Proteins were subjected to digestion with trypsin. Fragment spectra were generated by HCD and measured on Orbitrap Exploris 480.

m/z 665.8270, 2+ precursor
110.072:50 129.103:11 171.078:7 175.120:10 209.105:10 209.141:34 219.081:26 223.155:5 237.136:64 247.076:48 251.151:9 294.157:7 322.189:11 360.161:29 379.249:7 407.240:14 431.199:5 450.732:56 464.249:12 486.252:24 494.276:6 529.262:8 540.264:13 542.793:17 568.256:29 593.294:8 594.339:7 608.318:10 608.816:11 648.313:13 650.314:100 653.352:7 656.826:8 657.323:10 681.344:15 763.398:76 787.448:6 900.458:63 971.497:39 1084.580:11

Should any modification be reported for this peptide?
No.

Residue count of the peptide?
12 residues long.

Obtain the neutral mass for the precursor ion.
Applying (m/z − 1.00728) × 2 yields 1329.639 Da.

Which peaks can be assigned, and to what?
175.120 (y1+), 464.249 (y4+), 593.294 (y5+), 650.314 (y6+), 763.398 (y7+), 900.458 (y8+), 450.732 (y8++), 971.497 (y9+), 486.252 (y9++), 1084.580 (y10+), 542.793 (y10++), 608.318 (y11++), 247.076 (b2+), 360.161 (b3+), 431.199 (b4+), 568.256 (b5+), 681.344 (b6+), 219.081 (a2+), 540.264 (a5+), 653.352 (a6+), 656.826 (precursor-H2O++), 209.105 (int(AH)), 223.155 (int(HL-CO)), 251.151 (int(HL)), 322.189 (int(LAH)), 110.072 (immonium H), 608.816 (y11++ 13C), 657.323 (precursor-H2O++ 13C)

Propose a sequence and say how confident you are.
DMLAHLGETTSR (99%)